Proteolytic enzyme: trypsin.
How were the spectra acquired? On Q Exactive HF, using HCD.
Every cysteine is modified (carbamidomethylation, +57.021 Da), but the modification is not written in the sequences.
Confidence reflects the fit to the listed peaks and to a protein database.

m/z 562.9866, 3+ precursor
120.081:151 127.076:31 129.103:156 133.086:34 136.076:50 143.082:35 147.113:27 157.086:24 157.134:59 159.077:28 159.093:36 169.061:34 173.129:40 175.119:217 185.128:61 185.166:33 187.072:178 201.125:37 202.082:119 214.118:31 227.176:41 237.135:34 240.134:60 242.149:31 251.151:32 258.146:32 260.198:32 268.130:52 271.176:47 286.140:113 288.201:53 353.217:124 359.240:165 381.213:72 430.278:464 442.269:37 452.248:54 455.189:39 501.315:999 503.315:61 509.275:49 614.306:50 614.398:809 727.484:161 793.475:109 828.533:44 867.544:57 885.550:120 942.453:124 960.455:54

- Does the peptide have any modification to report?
  None to report.

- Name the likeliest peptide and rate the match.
  EGVLAGSSTGTLLAAALR
Confidence in the match: 0.99

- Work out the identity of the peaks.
  int(AA) (143.082), int(LA-28) (157.134), a2 (159.077), b2-18 (169.061), y1 (175.119), int(LA) (185.128), b2 (187.072), int(AAA) (214.118), int(LL) (227.176), int(LAG) (242.149), a3 (258.146), b3-18 (268.130), y2-17 (271.176), b3 (286.140), y2 (288.201), y3 (359.240), b4-18 (381.213), y4 (430.278), b5-18 (452.248), y5 (501.315), b6-18 (509.275), y6 (614.398), y7 (727.484), y8 (828.533), y9-18 (867.544), y9 (885.550), b11-18 (942.453), b11 (960.455)

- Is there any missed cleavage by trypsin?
  No site was missed.